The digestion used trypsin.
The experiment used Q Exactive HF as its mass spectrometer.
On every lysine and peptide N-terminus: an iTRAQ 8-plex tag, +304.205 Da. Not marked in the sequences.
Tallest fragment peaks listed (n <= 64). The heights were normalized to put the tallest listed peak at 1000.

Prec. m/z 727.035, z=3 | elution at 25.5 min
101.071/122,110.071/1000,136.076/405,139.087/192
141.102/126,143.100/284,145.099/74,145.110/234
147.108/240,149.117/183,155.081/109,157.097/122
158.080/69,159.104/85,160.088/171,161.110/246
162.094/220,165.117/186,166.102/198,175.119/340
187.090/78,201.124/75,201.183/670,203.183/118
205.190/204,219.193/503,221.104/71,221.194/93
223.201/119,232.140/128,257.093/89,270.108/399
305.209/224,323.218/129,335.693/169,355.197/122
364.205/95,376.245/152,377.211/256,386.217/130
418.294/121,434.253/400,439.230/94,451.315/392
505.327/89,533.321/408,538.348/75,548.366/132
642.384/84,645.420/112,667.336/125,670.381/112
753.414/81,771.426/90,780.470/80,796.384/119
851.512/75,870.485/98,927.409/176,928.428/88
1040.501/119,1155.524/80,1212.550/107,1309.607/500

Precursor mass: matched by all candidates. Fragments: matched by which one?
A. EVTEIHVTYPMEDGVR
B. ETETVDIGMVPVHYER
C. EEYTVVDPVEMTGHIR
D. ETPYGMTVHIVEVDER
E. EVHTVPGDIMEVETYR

Option E. b and y ions that find a matching peak: 3 for A, 2 for B, 2 for C, 2 for D and 16 for E.

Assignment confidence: 0.99
Assigned peaks:
110.071 → imm. H
136.076 → imm. Y
155.081 → internal PG
175.119 → y1
201.124 → internal TV
270.108 → internal PGD
305.209 → intact tag
335.693 → b3²⁺
355.197 → internal TVPG
377.211 → b4-H2O²⁺
386.217 → b4²⁺
434.253 → b1
439.230 → y3
505.327 → a2
533.321 → b2
642.384 → a3
667.336 → y5
670.381 → b3
753.414 → b4-H2O
771.426 → b4
796.384 → y6
870.485 → b5
927.409 → y7
1040.501 → y8
1155.524 → y9
1212.550 → y10
1309.607 → y11